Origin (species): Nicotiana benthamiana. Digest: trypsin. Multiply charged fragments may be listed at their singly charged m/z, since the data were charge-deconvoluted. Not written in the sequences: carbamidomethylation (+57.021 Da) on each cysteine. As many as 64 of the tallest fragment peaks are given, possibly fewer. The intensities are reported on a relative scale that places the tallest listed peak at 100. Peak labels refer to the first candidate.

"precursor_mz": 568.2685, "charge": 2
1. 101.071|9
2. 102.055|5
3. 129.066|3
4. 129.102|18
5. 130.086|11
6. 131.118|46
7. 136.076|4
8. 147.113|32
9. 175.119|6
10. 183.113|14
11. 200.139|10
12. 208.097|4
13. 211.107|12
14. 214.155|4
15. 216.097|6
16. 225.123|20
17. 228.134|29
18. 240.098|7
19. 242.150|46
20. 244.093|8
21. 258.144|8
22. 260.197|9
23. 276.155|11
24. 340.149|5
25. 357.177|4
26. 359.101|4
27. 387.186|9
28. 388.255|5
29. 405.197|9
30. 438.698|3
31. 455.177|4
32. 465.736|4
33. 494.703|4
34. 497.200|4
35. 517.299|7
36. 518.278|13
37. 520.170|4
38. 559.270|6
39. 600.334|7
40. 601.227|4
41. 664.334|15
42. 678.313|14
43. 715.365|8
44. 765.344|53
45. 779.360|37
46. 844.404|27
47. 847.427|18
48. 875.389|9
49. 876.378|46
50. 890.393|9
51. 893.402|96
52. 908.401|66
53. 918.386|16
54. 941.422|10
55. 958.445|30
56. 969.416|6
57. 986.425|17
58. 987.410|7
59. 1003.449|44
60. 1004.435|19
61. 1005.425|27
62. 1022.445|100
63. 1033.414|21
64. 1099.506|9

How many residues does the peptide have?
It has 9 residues.

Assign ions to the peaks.
101.071  imm Q
102.055  imm E
129.102  y1-H2O
130.086  y1-NH3
147.113  y1
200.139  a2
211.107  b2-NH3
228.134  b2
260.197  y2
340.149  b3-NH3
357.177  b3
388.255  y3
455.177  b4-NH3
517.299  y4
520.170  internal DM[+15.9949]EQ
600.334  y5-CH4SO
601.227  b5-H2O
664.334  y5
715.365  y6-CH4SO
779.360  y6
844.404  y7-CH4SO
890.393  y7-H2O
908.401  y7
958.445  y8-CH4SO
1004.435  y8-H2O
1005.425  y8-NH3
1022.445  y8

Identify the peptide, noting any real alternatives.
INEDM[+15.9949]EQLK (prob. 0.99)

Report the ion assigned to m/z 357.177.
m/z 357.177 = b3; the first 3 residues (INE), charge 1+.